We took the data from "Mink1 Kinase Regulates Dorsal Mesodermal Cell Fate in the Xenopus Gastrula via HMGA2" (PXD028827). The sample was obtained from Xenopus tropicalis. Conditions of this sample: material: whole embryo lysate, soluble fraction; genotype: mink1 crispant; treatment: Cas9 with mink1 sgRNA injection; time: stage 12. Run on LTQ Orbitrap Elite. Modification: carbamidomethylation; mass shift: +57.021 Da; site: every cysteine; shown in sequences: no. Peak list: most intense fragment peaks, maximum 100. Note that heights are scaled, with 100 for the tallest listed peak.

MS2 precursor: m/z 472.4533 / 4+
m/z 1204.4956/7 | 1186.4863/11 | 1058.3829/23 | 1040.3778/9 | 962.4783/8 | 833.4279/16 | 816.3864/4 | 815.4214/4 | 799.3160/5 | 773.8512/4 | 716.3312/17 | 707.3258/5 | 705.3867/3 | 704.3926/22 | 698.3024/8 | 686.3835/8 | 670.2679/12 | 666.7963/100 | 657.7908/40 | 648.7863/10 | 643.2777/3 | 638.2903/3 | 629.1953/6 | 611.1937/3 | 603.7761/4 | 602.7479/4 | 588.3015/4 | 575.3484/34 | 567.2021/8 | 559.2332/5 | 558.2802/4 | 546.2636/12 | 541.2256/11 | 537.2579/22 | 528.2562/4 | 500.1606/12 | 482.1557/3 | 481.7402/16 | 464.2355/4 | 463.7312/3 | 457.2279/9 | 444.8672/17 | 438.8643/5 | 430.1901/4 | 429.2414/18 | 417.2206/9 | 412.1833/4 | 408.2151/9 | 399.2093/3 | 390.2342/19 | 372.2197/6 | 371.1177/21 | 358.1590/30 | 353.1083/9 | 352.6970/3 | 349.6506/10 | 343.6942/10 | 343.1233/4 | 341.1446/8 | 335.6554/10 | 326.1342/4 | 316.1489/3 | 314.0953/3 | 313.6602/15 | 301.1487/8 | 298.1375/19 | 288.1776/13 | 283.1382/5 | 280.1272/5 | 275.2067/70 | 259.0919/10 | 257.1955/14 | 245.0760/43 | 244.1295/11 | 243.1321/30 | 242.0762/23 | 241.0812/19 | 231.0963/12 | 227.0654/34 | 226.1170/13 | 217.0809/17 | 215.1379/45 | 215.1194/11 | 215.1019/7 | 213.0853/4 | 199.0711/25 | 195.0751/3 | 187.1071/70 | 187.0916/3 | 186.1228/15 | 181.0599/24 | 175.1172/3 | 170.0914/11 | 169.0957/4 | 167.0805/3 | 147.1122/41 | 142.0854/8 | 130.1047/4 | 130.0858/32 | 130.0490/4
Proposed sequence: IEDVGS[+79.9663]DEEEEGKDKK - 99%
Calculated monoisotopic mass: 1885.7830 Da
Mass error: +0.6 ppm
Bonds covered: 12 of 15
Neutral mass: 1885.784 Da
Order not fixed by the main ion series: I1-E2, G5-S6, G12-K13
Annotation:
- y1 +K, 147.11
- y2 +K, 275.21
- y3 +D, 390.23
- y5 +GK, 575.35
- y5++, 288.18
- y6 +E, 704.39
- y6++, 352.70
- y7 +E, 833.43
- y7++, 417.22
- y8 +E, 962.48
- y8++, 481.74
- y9++ +E, 546.26
- y10++ +D, 603.78
- b2 +IE, 243.13
- b3 +D, 358.16
- b4 +V, 457.23
- y1-NH3, 130.09
- y2-H2O, 257.20
- y3-H2O, 372.22
- y3-NH3++, 187.11
- y6-H2O, 686.38
- y6-H2O++, 343.69
- y7-H2O, 815.42
- y7-H2O++, 408.22
- y9-H2O++, 537.26
- y11-H3PO4++, 638.29
- y12-H3PO4++, 666.80
- y13-H3PO4++, 716.33
- y14-H3PO4++, 773.85
- b7-H3PO4, 698.30
- a2, 215.14
- internal GK, 186.12
- internal DV, 215.10
- internal ED-CO, 217.08
- internal ED-H2O, 227.07
- internal EE-CO, 231.10
- internal EE-H2O, 241.08
- internal KD, 244.13
- internal ED, 245.08
- internal EE, 259.09
- internal GKD, 301.15
- internal GKDK, 429.24
- internal EGKD, 430.19
- y6 iso1, 705.39